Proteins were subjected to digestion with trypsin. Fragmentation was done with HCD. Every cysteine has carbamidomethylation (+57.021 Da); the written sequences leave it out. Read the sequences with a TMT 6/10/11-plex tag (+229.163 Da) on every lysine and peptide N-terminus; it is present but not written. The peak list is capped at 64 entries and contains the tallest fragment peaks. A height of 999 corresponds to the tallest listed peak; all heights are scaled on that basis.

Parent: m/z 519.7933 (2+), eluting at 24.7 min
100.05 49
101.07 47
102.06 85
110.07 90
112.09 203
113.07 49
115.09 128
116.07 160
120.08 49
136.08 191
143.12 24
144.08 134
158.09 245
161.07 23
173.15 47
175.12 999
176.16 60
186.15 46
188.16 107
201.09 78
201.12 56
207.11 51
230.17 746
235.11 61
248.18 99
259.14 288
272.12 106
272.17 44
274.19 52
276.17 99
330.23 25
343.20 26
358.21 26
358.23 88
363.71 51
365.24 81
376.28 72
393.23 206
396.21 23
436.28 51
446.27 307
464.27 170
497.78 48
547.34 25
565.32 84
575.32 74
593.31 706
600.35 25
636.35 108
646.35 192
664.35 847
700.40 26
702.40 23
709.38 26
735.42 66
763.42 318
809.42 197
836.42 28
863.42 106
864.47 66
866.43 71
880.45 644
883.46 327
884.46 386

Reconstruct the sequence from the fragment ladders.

Converting the precursor at m/z 519.7933 (2+) to neutral mass gives 1037.572 Da.

y series, read from the C-terminus, beginning at water plus a proton (19.018):
y1 175.12: +156.10 = R
y2 276.17: +101.05 = T
y4 446.27: +170.10 = a gap that may be A + V, or G + L/I (this step gives no order)
y5 575.32: +129.05 = E
y6 646.35: +71.03 = A
Interval from the last y ion to the full peptide (MH+): 392.23 = Y with the terminal +229.16

b ladder from the N-terminus, baseline proton = 1.007:
b1 393.23: +392.22 = Y with the terminal +229.16
b2 464.27: +71.04 = A
b3 593.31: +129.04 = E
b4 664.35: +71.04 = A
b5 763.42: +99.07 = V
b6 864.47: +101.05 = T
From the last b ion to the whole peptide (MH+, less water): 156.10 = R

The match is the peptide YAEAVTR. Its calculated mass is 1037.571 Da.

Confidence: high
Labelled peaks: 175.12 is y1, 664.35 is b4, 230.17 is intact tag, 593.31 is b3, 763.42 is b5, 446.27 is y4, 259.14 is y2-NH3, 158.09 is y1-NH3, 393.23 is b1, 112.09 is immonium R-NH3, 646.35 is y6, 136.08 is immonium Y, 464.27 is b2, 636.35 is a4, 272.12 is internal AEA, 276.17 is y2, 102.06 is immonium E, 565.32 is a3, 365.24 is a1, 201.09 is internal AE, 575.32 is y5, 735.42 is a5, 864.47 is b6, 201.12 is internal VT, 436.28 is a2, 358.21 is y3-NH3